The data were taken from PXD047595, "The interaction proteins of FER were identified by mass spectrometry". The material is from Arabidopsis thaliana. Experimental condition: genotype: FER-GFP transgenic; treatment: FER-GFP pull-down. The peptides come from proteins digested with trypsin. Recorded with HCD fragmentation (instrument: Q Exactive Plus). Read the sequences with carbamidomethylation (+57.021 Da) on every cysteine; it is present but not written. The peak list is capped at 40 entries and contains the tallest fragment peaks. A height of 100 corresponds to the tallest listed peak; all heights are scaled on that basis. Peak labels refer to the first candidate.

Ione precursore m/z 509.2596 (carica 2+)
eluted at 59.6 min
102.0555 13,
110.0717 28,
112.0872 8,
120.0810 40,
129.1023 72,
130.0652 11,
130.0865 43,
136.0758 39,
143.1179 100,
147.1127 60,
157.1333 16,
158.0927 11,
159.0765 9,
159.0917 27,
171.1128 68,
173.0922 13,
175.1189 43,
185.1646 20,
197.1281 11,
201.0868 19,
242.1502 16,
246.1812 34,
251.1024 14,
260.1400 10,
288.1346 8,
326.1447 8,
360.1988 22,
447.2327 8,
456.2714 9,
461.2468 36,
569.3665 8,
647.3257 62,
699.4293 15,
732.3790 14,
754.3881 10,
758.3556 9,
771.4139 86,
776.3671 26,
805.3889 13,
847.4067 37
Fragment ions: 175.1189 is y1; 360.1988 is y3; 461.2468 is y4; 647.3257 is y5; 776.3671 is y6; 847.4067 is y7; 171.1128 is b2; 242.1502 is b3; 158.0927 is y1-17; 758.3556 is y6-18; 143.1179 is a2; 159.0765 is internal-TG; 173.0922 is internal-AE-28; 201.0868 is internal-AE; 260.1400 is internal-WT-28; 288.1346 is internal-WT; 102.0555 is imm E; 112.0872 is imm R-17; 159.0917 is imm W
Putative peptide: GLAEWTGQR
Assignment confidence: 99%
Modifications: none
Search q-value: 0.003
From protein: Glutaredoxin-C2 (GRXC2, Q9FNE2)
Cleavage: one end was not made by the enzyme
Order not fixed by the main ion series: G1-L2, G7-Q8